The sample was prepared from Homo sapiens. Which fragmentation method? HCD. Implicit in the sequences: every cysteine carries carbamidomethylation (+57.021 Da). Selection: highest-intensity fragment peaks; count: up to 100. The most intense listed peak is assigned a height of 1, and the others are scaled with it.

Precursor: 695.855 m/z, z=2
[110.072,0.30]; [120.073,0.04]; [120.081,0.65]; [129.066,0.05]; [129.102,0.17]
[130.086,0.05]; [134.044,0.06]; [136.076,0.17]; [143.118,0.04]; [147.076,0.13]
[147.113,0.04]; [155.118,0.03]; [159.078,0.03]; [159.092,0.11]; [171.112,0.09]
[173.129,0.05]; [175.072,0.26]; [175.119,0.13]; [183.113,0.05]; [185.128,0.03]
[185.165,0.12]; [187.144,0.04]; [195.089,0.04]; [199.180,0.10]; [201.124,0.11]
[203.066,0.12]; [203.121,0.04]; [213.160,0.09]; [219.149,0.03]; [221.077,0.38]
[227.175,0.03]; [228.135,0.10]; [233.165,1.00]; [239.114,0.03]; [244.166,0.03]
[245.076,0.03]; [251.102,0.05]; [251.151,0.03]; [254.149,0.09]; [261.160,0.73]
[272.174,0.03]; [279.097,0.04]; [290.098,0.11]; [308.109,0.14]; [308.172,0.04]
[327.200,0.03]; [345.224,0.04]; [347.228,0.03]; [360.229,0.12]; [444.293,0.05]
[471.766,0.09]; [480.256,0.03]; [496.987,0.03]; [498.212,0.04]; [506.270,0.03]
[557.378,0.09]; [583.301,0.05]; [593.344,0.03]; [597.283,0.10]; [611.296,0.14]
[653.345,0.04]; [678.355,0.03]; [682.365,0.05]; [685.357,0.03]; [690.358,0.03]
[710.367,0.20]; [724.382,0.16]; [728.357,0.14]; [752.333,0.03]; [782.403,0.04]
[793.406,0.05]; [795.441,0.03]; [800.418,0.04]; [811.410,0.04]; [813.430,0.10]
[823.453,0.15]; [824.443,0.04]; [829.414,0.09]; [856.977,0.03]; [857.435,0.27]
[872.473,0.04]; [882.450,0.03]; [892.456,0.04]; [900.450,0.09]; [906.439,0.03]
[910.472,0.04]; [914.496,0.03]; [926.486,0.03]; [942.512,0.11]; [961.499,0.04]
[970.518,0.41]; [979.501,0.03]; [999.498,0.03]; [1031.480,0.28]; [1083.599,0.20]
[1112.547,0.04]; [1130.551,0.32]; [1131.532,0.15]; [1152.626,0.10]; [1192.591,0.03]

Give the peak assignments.
134.044 = y1 +D, 221.077 = y2 +S, 308.109 = y3 +S, 728.357 = y7, 829.414 = y8 +T, 900.450 = y9 +A, 1031.480 = y10 +M, 1130.551 = y11 +V, 261.160 = b2 +IF, 360.229 = b3 +V, 800.418 = b7, 857.435 = b8 +G, 970.518 = b9 +L, 1083.599 = b10 +L, 203.066 = y2-H2O, 290.098 = y3-H2O, 1112.547 = y11-H2O, 782.403 = b7-H2O, 1152.626 = b11-H2O, 233.165 = a2, 143.118 = internal-GL-CO, 147.076 = internal-SS-CO, 171.112 = internal-GL, 173.129 = internal-LS-CO, 175.072 = internal-SS, 183.113 = internal-LS-H2O, 195.089 = internal-HG, 199.180 = internal-LL-CO, 201.124 = internal-LS, 227.175 = internal-LL, 239.114 = internal-TH, 308.172 = internal-HGL, 110.072 = Imm-H, 120.081 = Imm-F

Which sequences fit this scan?
IFVMATHGLLSSD
How sure: 99%

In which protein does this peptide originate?
Phosphoribosyl pyrophosphate synthase-associated protein 2 (PRPSAP2, O60256), residues 293 to 305.

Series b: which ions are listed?
b2, b3, b7, b8, b9 and b10.

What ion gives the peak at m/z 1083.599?
m/z 1083.599 represents b10, namely the first 10 residues (IFVMATHGLL), charge 1+.